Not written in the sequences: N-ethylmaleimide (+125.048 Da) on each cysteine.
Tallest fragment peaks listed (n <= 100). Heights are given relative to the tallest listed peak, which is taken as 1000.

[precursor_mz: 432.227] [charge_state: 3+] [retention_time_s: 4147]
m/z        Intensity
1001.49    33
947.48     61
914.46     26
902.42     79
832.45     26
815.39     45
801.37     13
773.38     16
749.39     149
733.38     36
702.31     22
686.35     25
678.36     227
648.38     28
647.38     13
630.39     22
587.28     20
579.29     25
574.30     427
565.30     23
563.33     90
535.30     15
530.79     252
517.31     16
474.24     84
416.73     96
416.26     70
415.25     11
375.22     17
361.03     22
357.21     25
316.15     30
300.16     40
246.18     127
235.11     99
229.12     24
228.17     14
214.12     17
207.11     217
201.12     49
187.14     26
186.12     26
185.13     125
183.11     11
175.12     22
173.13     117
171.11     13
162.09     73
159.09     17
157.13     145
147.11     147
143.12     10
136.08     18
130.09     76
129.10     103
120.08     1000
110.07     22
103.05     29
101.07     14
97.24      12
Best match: FSLDVSRDEVK
Probability correct: 99%
Formula: C56H91N15O20 | Theoretical neutral mass: 1293.6565 Da | Explained intensity: 66% | Backbone bonds with an ion: 8 of 10 | Protein match: Glutamate dehydrogenase, mitochondrial (Gdh, P54385) | Position in protein: 143-153 | Species: Drosophila melanogaster | Neutral mass: 1293.659 Da | Residues the ladder does not order: S6-D8
Marked peaks: 147.11 = y1 +K, 246.18 = y2 +V, 375.22 = y3 +E, 733.38 = y6 +SRD, 832.45 = y7 +V, 416.73 = y7++, 947.48 = y8 +D, 474.24 = y8++, 530.79 = y9++ +L, 574.30 = y10++ +S, 235.11 = b2 +FS, 129.10 = y1-H2O, 130.09 = y1-NH3, 228.17 = y2-H2O, 357.21 = y3-H2O, 565.30 = y10-H2O++, 207.11 = a2, 173.13 = internal SL-CO, 183.11 = internal SL-H2O, 201.12 = internal SL, 229.12 = internal LD, 316.15 = internal SLD, 120.08 = imm. F

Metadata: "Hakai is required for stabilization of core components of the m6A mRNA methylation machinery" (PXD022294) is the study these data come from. The sample was taken from Drosophila melanogaster. Peptides were generated by digestion with trypsin. Fragmentation by HCD; spectra measured on Q Exactive Plus.